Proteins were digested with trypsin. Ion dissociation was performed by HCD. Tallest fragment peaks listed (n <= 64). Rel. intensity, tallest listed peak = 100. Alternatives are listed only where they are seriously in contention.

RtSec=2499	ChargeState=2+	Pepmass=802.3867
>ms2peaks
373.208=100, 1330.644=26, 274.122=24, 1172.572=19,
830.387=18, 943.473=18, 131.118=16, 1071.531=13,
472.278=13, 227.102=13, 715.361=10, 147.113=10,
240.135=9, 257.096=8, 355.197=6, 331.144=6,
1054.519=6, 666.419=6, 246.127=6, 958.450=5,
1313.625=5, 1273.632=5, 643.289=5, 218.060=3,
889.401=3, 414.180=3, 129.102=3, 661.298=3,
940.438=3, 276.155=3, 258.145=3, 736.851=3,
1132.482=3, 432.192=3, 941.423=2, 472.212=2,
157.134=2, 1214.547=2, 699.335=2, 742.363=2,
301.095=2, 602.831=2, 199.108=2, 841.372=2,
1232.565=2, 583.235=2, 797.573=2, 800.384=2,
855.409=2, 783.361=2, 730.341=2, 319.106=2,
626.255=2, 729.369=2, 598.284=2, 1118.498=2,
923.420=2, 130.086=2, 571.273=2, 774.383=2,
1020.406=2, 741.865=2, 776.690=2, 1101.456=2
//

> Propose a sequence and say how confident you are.
LC(cam)GTTQLDNEVPEK
Confidence in the match: 99%

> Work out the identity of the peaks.
373.208 y3; 1330.644 y12; 274.122 b2; 1172.572 y10; 830.387 y7; 943.473 y8; 1071.531 y9; 472.278 y4; 227.102 PE internal; 715.361 y6; 147.113 y1; 355.197 y3-H2O; 331.144 b3; 246.127 a2; 1313.625 y12-NH3; 1273.632 y11; 643.289 b6-H2O; 218.060 C(cam)G internal; 889.401 b8; 414.180 b4-H2O; 129.102 y1-H2O; 661.298 b6; 276.155 y2; 258.145 y2-H2O; 1132.482 b10; 432.192 b4; 1214.547 b11-NH3; 301.095 C(cam)GT-H2O internal; 199.108 PE-CO internal; 319.106 C(cam)GT internal; 130.086 y1-NH3; 774.383 b7

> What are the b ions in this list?
b2, b3, b4, b6, b7, b8 and b10.

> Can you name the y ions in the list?
y1, y2, y3, y4, y6, y7, y8, y9, y10, y11 and y12.